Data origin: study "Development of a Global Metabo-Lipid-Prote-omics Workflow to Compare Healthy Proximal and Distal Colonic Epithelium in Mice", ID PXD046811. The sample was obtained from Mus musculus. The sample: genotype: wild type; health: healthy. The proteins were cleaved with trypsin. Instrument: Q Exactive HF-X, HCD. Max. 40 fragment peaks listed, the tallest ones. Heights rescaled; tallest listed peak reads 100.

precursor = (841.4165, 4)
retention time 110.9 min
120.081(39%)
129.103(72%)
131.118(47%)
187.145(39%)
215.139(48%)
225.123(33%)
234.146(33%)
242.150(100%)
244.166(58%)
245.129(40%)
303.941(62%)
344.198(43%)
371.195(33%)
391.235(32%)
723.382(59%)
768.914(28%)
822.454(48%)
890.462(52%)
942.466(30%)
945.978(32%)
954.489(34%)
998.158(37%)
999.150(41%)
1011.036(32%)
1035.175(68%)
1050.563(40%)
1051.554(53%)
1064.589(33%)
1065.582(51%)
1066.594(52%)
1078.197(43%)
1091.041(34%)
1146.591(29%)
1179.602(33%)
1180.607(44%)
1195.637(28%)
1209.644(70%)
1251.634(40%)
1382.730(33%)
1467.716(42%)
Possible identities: {"IQEPAHLDFMC[Carbamidomethyl]LQNEVYKQTEQLAELSK": "90%"}
Modified residues: carbamidomethylation on C11 | Calculated mass: 3361.6323 Da | Mass error: +1.4 ppm | Matched intensity: 33% | Backbone bonds with an ion: 9 of 27 | Protein match: Gasdermin-C2 (Gsdmc2, Q2KHK6) | Position in protein: 265-292 | Protein's organism: Mus musculus
Interpreted peaks:
120.081(39%) "F immonium"
129.103(72%) "y1-H2O"
131.118(47%) "?"
187.145(39%) "?"
215.139(48%) "?"
225.123(33%) "b2-NH3"
234.146(33%) "y2"
242.150(100%) "b2"
244.166(58%) "?"
245.129(40%) "?"
303.941(62%) "?"
344.198(43%) "?"
371.195(33%) "b3"
391.235(32%) "?"
723.382(59%) "?"
768.914(28%) "y13++"
822.454(48%) "?"
890.462(52%) "y15++"
942.466(30%) "?"
945.978(32%) "y16-NH3++"
954.489(34%) "y16++"
998.158(37%) "y25+++"
999.150(41%) "?"
1011.036(32%) "y17++"
1035.175(68%) "?"
1050.563(40%) "?"
1051.554(53%) "?"
1064.589(33%) "?"
1065.582(51%) "?"
1066.594(52%) "?"
1078.197(43%) "?"
1091.041(34%) "y18++"
1146.591(29%) "y10"
1179.602(33%) "?"
1180.607(44%) "?"
1195.637(28%) "?"
1209.644(70%) "?"
1251.634(40%) "?"
1382.730(33%) "?"
1467.716(42%) "?"
Apparently also in the isolation window: ITSEAEDLVANFFPK/2 at m/z 840.93, with b2 215.14, y2 244.17, y3 391.24, y6 723.38, y7 822.45, y9 1050.56, y10 1179.60